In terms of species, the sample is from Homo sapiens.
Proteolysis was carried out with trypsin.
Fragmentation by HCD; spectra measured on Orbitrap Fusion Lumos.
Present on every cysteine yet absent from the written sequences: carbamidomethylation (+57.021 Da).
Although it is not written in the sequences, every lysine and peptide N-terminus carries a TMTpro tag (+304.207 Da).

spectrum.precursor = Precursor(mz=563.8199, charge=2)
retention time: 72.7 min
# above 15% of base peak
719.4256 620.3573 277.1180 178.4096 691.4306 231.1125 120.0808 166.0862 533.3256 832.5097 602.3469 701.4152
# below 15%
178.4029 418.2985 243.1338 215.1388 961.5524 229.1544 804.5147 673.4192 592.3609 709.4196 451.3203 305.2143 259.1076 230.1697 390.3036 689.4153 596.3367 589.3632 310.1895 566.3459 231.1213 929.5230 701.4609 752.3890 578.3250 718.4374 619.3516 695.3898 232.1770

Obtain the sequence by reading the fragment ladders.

The precursor ion at m/z 563.8199 carries charge 2+, so its neutral mass is 1125.625 Da.

Here is the b series, read from the N-terminus and starting from a proton (1.007):
b1 418.2985: +417.2912 = L/I with the terminal +304.21
b2 533.3256: +115.0271 = D
b3 620.3573: +87.0317 = S
b4 719.4256: +99.0683 = V
b5 832.5097: +113.0841 = L/I
b6 961.5524: +129.0427 = E
Gap from the last b ion to MH+ - H2O: 147.07 = F

The peptide assignment is LDSVIEF, for which the calculated mass is 1125.624 Da. Caveat: nothing in these steps tells L from I.

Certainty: very high
Explained peaks:
- y1, 166.0862
- b1, 418.2985
- b2, 533.3256
- b3, 620.3573
- b4, 719.4256
- b5, 832.5097
- b6, 961.5524
- y2-H2O, 277.1180
- b3-H2O, 602.3469
- b4-H2O, 701.4152
- a1, 390.3036
- a3, 592.3609
- a4, 691.4306
- a5, 804.5147
- internal IE-CO, 215.1388
- internal IE, 243.1338
- immonium F, 120.0808
- intact tag, 305.2143